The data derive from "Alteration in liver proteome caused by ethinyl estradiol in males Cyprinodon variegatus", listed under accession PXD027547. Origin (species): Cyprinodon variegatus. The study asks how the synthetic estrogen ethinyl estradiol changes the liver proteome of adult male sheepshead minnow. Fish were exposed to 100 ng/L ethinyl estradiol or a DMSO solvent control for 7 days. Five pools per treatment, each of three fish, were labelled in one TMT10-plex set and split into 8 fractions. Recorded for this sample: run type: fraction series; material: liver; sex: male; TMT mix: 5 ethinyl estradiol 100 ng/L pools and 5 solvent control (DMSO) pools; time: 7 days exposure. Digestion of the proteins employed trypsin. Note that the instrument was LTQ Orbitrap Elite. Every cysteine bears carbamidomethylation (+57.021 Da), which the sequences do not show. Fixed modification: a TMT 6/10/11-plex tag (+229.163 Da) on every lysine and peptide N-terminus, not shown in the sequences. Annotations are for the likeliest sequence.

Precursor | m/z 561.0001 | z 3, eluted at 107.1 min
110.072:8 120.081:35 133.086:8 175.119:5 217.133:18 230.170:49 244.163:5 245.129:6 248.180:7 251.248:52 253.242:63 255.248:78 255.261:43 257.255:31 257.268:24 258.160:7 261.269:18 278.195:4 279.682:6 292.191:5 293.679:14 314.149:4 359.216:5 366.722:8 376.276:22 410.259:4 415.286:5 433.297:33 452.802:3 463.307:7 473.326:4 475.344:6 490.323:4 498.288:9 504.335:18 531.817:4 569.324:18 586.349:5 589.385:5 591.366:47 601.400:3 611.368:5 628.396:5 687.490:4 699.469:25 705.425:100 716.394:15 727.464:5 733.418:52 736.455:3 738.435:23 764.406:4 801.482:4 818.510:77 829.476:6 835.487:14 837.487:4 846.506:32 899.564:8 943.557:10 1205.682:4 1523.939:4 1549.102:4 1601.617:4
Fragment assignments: {"376.276": "y1", "433.297": "y2", "504.335": "y3", "591.366": "y4", "738.435": "y5", "835.487": "y6", "258.160": "b2++", "586.349": "b3", "293.679": "b3++", "733.418": "b4", "846.506": "b5", "943.557": "b6", "415.286": "y2-H2O", "498.288": "b2-NH3", "569.324": "b3-NH3", "716.394": "b4-NH3", "829.476": "b5-NH3", "705.425": "a4", "818.510": "a5", "120.081": "imm. F", "230.170": "whole tag"}
Ranking:
#1 REAFLPFSAGK, probability 99%
Chemical formula: C73[13C]8H127N17[15N]2O19 | Calculated mass: 1679.9765 Da | Mass error: +1.2 ppm | Explained intensity: 53% | Cleavages seen: 9 of 10 | Protein match: Cytochrome P450, family 2, subfamily N, polypeptide 13 (A0A3Q2DNG2) | Position in protein: 84-94 | Taxon: Cyprinodon variegatus | Precursor neutral mass: 1679.978 Da | Residues the ladder does not order: R1-E2